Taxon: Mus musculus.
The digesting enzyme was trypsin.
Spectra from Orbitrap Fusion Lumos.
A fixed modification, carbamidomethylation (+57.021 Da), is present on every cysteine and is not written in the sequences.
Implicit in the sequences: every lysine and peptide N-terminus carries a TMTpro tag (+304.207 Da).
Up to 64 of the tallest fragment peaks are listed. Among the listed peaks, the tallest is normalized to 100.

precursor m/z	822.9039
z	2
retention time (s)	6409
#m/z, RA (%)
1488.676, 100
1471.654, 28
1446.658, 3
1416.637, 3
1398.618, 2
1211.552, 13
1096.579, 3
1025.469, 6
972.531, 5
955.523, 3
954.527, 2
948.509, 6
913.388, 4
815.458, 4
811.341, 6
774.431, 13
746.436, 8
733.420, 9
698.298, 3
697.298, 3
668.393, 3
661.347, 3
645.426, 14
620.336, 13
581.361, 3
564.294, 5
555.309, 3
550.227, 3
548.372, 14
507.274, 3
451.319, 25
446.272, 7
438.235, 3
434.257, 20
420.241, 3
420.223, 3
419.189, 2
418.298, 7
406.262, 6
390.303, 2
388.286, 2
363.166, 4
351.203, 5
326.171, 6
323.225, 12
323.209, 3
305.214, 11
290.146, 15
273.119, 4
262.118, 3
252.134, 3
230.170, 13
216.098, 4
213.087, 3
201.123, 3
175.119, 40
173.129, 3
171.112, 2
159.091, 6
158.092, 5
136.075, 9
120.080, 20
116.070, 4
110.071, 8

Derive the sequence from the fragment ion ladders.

Precursor (2+) at m/z 822.9039: neutral mass 1643.793 Da.

y ladder (C-terminus first), start = water + proton (19.018):
y1 175.119: +156.101 = R
y2 290.146: +115.027 = D
y3 419.189: +129.043 = E
y4 550.227: +131.038 = M
y5 697.298: +147.071 = F
y6 811.341: +114.043 = N
y8 1025.469: +214.128 = a gap that fits L/I + T (order open)
y9 1211.552: +186.083 = W
Between the last y ion and the whole peptide (MH+): 433.25 = E with the terminal +304.21

b series | from N-terminus | start H+ (1.007):
b1 434.257: +433.250 = E with the terminal +304.21
b2 620.336: +186.079 = W
b3 733.420: +113.084 = L/I
b5 948.509: +215.089 = a gap that fits N + T, or Q + S (order open)

Given the precursor mass, the b ion at 733.420 and the y ion at 811.341 break bonds that are 101.05 apart: T

Matched peptide: EWLTNFMEDR. Calculated mass: 1643.794 Da. The steps do not tell L from I, so the letters chosen there are not shown by the ladders.

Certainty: very strong, 99%
Matched peaks: 120.080 (imm. F); 158.092 (y1-17); 159.091 (imm. W); 175.119 (y1); 273.119 (y2-17); 290.146 (y2); 305.214 (tag ion); 363.166 (int TNF); 406.262 (a1); 419.189 (y3); 434.257 (b1); 550.227 (y4); 620.336 (b2); 697.298 (y5); 733.420 (b3); 811.341 (y6); 948.509 (b5); 1025.469 (y8); 1211.552 (y9)